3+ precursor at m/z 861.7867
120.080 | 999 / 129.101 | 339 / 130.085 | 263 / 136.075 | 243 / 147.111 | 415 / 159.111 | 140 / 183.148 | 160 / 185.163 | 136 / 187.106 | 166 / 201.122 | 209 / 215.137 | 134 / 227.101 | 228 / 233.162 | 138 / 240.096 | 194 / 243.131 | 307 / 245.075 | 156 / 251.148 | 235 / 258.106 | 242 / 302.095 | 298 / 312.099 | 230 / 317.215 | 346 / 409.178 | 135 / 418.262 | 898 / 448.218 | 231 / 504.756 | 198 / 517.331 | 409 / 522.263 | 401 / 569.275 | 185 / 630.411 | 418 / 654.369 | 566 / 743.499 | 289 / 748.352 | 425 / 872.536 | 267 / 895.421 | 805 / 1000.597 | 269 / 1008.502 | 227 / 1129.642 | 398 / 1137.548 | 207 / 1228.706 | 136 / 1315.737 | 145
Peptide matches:
#1 IHAEAPEFIEMSVEQEILVTGIK 99%
Formula: C116H187N27O37S
Theoretical neutral mass: 2582.3302 Da
Mass error: +3.1 ppm
Share of listed intensity explained: 84%
Backbone bonds with an ion: 17 of 22
From protein: ATP synthase F(1) complex catalytic subunit beta, mitochondrial (Atp5f1b, P56480)
Residues: 166-188
Neutral mass: 2582.338 Da
Termini: one end was not made by the enzyme
Residues whose order the peaks leave open: I1-H2, A3-A5, P6-E7, G21-I22
Annotation:
- y1, 147.11
- y3, 317.22
- y3^2+, 159.11
- y4, 418.26
- y5, 517.33
- y6, 630.41
- y7, 743.50
- y8, 872.54
- y9, 1000.60
- y10, 1129.64
- y11, 1228.71
- y12, 1315.74
- b2, 251.15
- b5, 522.26
- b7, 748.35
- b8, 895.42
- b8^2+, 448.22
- b9, 1008.50
- b9^2+, 504.76
- b10, 1137.55
- b10^2+, 569.28
- y1-18, 129.10
- y1-17, 130.09
- y4-17^2+, 201.12
- int SV, 187.11
- int IE-28, 215.14
- int PE, 227.10
- int EQ-18, 240.10
- int IE, 243.13
- int EQ, 258.11
- int HAEA, 409.18
- Imm-F, 120.08

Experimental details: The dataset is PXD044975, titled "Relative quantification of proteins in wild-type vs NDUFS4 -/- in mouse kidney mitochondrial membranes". The analysed material came from Mus musculus. Kidney mitochondrial membranes (20 µg) digested with trypsin in 0.5% deoxycholate for 48 h; deoxycholate removed by ethyl acetate extraction; nano C18 reverse-phase LC, 84 min gradient; Q Exactive Plus, HCD top-10 DDA, label-free. The sample: material: kidney mitochondrial membranes; genotype: Ndufs4 knockout (-/-); health: Leigh syndrome model; time: age 4-5 weeks. Protein digestion was performed with trypsin. The technique used to fragment the peptides was HCD.